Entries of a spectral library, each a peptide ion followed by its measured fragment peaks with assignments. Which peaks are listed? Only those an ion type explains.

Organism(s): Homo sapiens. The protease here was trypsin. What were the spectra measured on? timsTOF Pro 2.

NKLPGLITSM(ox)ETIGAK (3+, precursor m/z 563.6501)
356.23 22 b3
388.25 26 y4
489.30 32 y5
510.30 23 b5
536.31 15 b10²⁺
600.33 13 y6-H2O
618.35 13 y6
623.38 100 b6
736.47 22 b7
765.38 46 y7
820.51 10 b8-NH3
834.40 16 y8-H2O
852.42 39 y8
889.46 50 y9-CH4SO
953.46 71 y9
1183.61 14 b11-NH3
Conf.: 99%

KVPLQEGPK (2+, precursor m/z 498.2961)
315.13 1 internal QEG
375.71 2 y7-H2O²⁺
384.72 6 y7²⁺
525.27 2 internal PLQEG
541.27 1 y5-NH3
558.29 16 y5
671.38 11 y6
751.40 4 y7-NH3
768.42 100 y7
867.49 6 y8
Conf.: 95%

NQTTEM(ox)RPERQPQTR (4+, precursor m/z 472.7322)
387.19 4 y3-NH3
389.88 5 y9³⁺
393.22 4 y6²⁺
501.28 15 y4
629.33 5 y5
994.51 5 y8-NH3
1011.54 19 y8
1314.68 17 y10
1425.71 14 y11-H2O
1480.76 35 y12-CH4SO
1544.76 35 y12
1581.81 100 y13-CH4SO
1645.81 54 y13
1756.86 9 y14-NH3
Conf.: 99%

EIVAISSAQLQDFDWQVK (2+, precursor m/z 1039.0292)
342.21 50 b3
413.24 98 b4
526.33 100 b5
560.32 58 y4
613.35 39 b6
771.44 35 b8
899.47 42 b9
937.44 17 y7
1065.49 52 y8
1178.60 26 y9
1377.67 15 y11
1385.70 14 b13-NH3
1551.74 70 y13
Conf.: 98%